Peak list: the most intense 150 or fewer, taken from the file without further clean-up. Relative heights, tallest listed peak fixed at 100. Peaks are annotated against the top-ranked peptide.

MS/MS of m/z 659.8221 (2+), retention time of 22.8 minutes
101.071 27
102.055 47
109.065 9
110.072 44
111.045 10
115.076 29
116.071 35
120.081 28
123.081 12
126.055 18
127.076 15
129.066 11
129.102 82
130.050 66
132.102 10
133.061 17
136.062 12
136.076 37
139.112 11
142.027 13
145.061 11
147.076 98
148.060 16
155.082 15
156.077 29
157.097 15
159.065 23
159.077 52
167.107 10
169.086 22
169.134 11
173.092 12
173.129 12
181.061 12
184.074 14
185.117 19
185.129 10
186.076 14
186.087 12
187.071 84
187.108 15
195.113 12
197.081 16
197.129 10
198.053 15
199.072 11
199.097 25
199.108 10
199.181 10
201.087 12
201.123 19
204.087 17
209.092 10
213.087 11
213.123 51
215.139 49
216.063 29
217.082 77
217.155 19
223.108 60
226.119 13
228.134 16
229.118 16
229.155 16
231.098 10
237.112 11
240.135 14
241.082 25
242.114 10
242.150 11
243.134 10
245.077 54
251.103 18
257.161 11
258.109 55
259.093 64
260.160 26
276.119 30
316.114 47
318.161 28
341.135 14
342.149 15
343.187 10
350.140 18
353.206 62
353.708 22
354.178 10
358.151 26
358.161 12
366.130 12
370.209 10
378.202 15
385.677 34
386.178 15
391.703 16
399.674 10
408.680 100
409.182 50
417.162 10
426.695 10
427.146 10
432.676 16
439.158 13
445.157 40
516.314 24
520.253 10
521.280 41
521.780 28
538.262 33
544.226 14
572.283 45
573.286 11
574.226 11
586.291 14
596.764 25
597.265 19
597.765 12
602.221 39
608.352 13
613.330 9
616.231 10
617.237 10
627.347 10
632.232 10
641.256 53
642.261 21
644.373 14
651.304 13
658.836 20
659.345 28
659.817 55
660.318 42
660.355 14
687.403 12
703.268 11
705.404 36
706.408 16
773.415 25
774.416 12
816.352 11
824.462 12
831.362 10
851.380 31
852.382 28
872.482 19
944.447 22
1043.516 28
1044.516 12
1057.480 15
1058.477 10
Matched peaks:
- 148.060: y1
- 276.119: y2
- 687.403: y6
- 824.462: y7
- 251.103: b2
- 366.130: b3
- 632.232: b5
- 703.268: b6
- 831.362: b7
- 944.447: b8
- 1043.516: b9
- 586.291: b10++
- 130.050: y1-H2O
- 258.109: y2-H2O
- 259.093: y2-NH3
- 358.161: y3-NH3
- 223.108: a2
- 651.304: parent-NH3++
- 659.817: parent++
- 101.071: imm(Q)
- 102.055: imm(E)
- 110.072: imm(H)
- 136.076: imm(Y)
- 660.318: parent++ isotope
- 1044.516: b9 isotope
Best match: SYDEHAKLVQE
Posterior probability: 98%
Theoretical neutral mass: 1317.6201 Da | Precursor mass error: +7.2 ppm | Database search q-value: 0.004 | Source protein: Albumin (Alb, P07724) | Position in protein: 59-69 | Residues whose order the peaks leave open: S1-Y2

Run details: This one is from Mus musculus. Conditions of this sample: material: brain; strain: C57BL/KS; genotype: Lepr db/+; health: lean control; time: age 15 weeks. No protease was added before measurement. Peptides were fragmented with HCD.